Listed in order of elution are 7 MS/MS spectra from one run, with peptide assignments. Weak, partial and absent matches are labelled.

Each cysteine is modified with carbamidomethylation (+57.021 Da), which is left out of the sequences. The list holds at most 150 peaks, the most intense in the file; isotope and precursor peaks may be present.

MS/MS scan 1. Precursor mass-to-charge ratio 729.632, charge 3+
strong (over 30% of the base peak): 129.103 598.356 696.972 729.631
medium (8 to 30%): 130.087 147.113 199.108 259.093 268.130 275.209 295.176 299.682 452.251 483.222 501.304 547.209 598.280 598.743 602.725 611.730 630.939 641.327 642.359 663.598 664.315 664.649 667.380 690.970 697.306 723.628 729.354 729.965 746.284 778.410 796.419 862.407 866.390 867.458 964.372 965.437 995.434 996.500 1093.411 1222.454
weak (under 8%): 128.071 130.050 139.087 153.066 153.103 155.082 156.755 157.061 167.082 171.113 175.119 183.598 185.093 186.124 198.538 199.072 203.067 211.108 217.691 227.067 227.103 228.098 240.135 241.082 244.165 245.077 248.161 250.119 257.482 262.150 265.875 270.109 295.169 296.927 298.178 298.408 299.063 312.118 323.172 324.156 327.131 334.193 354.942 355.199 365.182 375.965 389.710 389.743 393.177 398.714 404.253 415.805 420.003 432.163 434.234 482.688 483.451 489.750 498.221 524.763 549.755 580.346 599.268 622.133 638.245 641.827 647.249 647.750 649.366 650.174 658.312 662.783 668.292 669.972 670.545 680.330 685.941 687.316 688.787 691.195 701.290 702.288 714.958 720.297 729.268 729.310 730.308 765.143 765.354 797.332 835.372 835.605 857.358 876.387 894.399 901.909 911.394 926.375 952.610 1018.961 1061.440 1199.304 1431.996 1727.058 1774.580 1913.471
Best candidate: TPS(ph)PKEEDEEAES(ph)PPEKK (probable, 85%) / T(ph)PSPKEEDEEAES(ph)PPEKK (unlikely, 10%)
These differ only in where the modification sits.
Intensity explained: 61%
Backbone bonds with an ion: 13 of 17
Observed mass: 2185.874 Da
Stretches of unproven order: T1-P2, P4-E6, E7-D8
Fragment matches (top candidate): y1-H2O 129.103, y1-NH3 130.087, y1 147.113, a2 171.113, b2 199.108, int ED-H2O 227.067, int PE 227.103, int EE-H2O 241.082, int ED 245.077, int EE 259.093, b3-H3PO4 268.130, y2 275.209, y5(2+) 299.682, int PPE 324.156, y6-H3PO4(2+) 334.193, int PKE 355.199, b4-H3PO4 365.182, y7-H3PO4(2+) 398.714, y3 404.253, y8-H3PO4(2+) 434.234, int PPEK 452.251, b8(2+) 482.688, y8(2+) 483.222, b9-H3PO4(2+) 498.221, y4 501.304, b9(2+) 547.209, y5-H2O 580.346, y5 598.356, int PKEED 599.268, b10-H2O(2+) 602.725, b10(2+) 611.730, b11-H2O(2+) 638.245, b11(2+) 647.249, b11(2+) M+1 647.750, b12-H3PO4(2+) 662.783, y16(3+) 663.598, y6-H3PO4 667.380, parent-H3PO4(3+) 696.972, parent-H3PO4(3+) M+1 697.306, b6-H2O 702.288, b6 720.297, parent-H2O(3+) 723.628, parent(3+) 729.631, parent(3+) M+1 729.965, b13-H3PO4(2+) 746.284, y6 765.354, y7-H3PO4 796.419, y15-H3PO4(2+) 862.407, b8-H3PO4 866.390, y8-H3PO4 867.458, y7-H2O 876.387, y7 894.399, y15(2+) 911.394, b8 964.372, y8 965.437, b9-H3PO4 995.434, y9-H3PO4 996.500, b9 1093.411, b10 1222.454

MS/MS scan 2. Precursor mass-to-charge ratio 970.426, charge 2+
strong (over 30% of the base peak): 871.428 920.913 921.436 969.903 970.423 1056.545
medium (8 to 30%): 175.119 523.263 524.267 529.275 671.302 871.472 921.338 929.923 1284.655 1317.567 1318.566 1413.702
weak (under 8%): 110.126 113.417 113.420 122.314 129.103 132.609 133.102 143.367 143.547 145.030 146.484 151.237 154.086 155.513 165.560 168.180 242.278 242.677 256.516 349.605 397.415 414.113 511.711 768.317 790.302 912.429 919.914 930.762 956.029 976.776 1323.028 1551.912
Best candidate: S(ph)GSSQELDGKPSASPQER (likely, 70%) / SGS(ph)SQELDGKPSASPQER (unlikely, 10%) / SGSS(ph)QELDGKPSASPQER (unlikely, 10%)
These differ only in where the modification sits.
Observed mass: 1938.837 Da
Fragment matches (top candidate): y1 175.119, y4 529.275, b7-H3PO4 671.302, y8 871.428, parent-H3PO4(2+) 921.436, parent(2+) 970.423, y10 1056.545, y12 1284.655, y13 1413.702

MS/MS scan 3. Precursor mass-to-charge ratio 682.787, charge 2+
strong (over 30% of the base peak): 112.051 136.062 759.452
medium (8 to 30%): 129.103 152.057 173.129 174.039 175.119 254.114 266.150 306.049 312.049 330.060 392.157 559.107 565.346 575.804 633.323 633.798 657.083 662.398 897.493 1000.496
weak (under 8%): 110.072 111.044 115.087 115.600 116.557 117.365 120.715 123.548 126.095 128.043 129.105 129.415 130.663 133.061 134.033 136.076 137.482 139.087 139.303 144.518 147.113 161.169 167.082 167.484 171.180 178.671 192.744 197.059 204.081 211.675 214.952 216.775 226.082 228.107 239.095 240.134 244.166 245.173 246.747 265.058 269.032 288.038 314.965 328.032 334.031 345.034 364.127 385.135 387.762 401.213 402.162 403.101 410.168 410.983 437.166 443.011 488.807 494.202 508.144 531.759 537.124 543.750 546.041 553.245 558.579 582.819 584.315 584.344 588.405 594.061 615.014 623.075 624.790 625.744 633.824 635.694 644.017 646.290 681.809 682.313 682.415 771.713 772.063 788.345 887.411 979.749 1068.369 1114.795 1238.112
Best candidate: S(ph)PSSS(ph)PPPPPVR (possible, 60%) / S(ph)PSS(ph)SPPPPPVR (unlikely, 25%)
These differ only in where the modification sits.
Observed mass: 1363.559 Da
Fragment matches (top candidate): b2-H3PO4 167.082, y1 175.119, b3-H3PO4 254.114, b2 265.058, b5-H3PO4 508.144, y5 565.346, parent-H3PO4(2+) 633.798, y6 662.398, y7 759.452

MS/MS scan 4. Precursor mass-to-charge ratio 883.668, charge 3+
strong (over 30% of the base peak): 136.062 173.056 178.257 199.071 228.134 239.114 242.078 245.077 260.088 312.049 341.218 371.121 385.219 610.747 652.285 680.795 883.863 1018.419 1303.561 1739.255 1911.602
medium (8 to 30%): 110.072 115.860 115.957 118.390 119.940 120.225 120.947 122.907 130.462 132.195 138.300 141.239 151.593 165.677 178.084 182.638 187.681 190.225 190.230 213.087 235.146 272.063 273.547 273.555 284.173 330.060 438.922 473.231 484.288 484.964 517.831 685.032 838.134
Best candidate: DGSEQTDEEAEGPFS(ph)DDEM(ox)VTHK (probable, 90%)
Intensity explained: 22%
Backbone bonds with an ion: 5 of 22
Observed mass: 2647.982 Da
Stretches of unproven order: D1-G2, E4-M19, H22-K23
Fragment matches: imm H 110.072, b2 173.056, b3-H2O 242.078, b3 260.088, y2 284.173, b4-H2O 371.121, y3 385.219, y4 484.288, y11-H3PO4(2+) 652.285, y12-H3PO4(2+) 680.795, y11-H3PO4 1303.561

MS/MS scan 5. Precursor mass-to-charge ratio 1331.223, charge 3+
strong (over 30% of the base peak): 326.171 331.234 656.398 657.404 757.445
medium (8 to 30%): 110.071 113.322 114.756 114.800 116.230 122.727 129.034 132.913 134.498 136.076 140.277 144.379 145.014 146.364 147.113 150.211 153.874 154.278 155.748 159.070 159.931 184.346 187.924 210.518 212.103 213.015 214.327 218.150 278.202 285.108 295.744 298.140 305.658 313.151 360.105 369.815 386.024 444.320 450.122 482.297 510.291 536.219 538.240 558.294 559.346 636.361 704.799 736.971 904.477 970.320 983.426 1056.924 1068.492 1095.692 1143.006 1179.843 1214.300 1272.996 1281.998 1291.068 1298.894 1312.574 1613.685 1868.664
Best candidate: IDEPNTPYHNMIGDDEDAYSDS(ph)EGNEVM(ox)TPDILAK (possible, 40%) / IDEPNTPYHNMIGDDEDAYS(ph)DSEGNEVM(ox)TPDILAK (unlikely, 30%) / IDEPNT(ph)PYHNMIGDDEDAYSDSEGNEVM(ox)TPDILAK (unlikely, 15%)
These differ only in where the modification sits.
Observed mass: 3990.647 Da
Fragment matches (top candidate): imm H 110.071, imm Y 136.076, y1 147.113, y2 218.150, int PNT 313.151, int PDI 326.171, y3 331.234, int DDE 360.105, y4 444.320, int PDILA 510.291, y5 559.346, y6 656.398, y6 M+1 657.404, y7 757.445, y8 904.477, b11 1312.574

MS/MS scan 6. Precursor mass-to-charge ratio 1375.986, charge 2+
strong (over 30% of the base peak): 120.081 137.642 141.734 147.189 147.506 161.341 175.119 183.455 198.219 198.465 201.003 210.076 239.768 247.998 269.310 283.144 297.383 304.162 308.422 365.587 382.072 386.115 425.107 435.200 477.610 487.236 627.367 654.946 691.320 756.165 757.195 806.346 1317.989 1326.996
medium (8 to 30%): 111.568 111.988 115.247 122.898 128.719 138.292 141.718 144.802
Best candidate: YFGFDDLSES(ph)EDDDDDDCQVER (possible, 40%) / YFGFDDLS(ph)ESEDDDDDDCQVER (unlikely, 20%)
These differ only in where the modification sits.
Observed mass: 2749.957 Da
Fragment matches (top candidate): imm F 120.081, y1 175.119, a2 283.144, y2 304.162, y5 691.320, y6 806.346, parent-H3PO4(2+) 1326.996

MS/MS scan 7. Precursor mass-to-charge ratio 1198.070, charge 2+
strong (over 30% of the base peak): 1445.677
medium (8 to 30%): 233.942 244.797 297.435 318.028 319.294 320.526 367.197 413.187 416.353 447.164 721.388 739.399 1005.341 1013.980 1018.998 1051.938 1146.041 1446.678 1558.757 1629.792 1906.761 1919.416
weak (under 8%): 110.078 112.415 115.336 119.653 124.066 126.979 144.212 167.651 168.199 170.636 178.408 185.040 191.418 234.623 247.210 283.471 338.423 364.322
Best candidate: T(ph)PSVTSLALPTTVEELEDEGAR (possible, 50%) / TPS(ph)VTSLALPTTVEELEDEGAR (unlikely, 5%)
These differ only in where the modification sits.
Observed mass: 2394.125 Da
Fragment matches (top candidate): b4-H3PO4 367.197, b4-H2O 447.164, b8-H3PO4 739.399, y13 1445.677, y13 M+1 1446.678, y14 1558.757, y15 1629.792

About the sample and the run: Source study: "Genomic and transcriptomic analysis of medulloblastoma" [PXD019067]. The sample was prepared from Mus musculus. Sample details: material: cerebellar neural progenitor cells (primary culture); extract: phosphopeptides. Peptides were generated by digestion with trypsin. Mass spectrometer: LTQ Orbitrap Elite.